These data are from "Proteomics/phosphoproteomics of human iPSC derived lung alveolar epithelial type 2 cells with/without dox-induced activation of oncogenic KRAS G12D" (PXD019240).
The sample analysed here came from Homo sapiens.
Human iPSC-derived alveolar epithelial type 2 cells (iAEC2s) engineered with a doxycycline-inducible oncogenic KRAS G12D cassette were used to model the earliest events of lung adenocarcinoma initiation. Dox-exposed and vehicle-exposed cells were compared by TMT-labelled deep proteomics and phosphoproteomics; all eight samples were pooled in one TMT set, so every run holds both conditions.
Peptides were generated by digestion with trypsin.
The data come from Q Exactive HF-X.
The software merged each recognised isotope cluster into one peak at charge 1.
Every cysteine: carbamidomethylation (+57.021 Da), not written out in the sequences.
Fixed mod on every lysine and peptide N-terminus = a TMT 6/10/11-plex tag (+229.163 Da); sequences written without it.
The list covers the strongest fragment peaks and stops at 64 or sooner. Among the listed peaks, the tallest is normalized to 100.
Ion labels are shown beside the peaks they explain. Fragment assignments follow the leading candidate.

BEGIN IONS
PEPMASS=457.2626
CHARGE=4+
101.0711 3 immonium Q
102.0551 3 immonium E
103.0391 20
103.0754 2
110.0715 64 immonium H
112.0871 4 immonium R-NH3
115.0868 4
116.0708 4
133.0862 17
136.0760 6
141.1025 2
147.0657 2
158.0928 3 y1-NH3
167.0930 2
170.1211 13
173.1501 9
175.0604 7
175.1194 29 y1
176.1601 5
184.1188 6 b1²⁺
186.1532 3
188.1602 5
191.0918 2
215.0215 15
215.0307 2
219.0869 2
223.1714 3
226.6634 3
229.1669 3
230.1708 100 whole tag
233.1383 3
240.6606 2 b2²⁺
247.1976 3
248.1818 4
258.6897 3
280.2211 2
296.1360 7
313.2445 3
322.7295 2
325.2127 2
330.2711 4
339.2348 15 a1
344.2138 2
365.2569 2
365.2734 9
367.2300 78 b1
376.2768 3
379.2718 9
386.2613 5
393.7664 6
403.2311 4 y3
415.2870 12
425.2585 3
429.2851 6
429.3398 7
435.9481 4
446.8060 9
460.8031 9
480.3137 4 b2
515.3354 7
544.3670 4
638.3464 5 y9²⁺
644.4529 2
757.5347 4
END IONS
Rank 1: HIASGNQKEVER (90%)
Molecular formula: C72[13C]8H134N22[15N]2O24
Calculated mass: 1825.0212 Da
Precursor mass error: +0.1 ppm
Backbone bonds with an ion: 5 of 11
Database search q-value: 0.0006
Protein match: Ankyrin repeat domain-containing protein 27 (ANKRD27, Q96NW4)
Observed mass: 1825.021 Da
Order taken from the database: S4-E9, V10-E11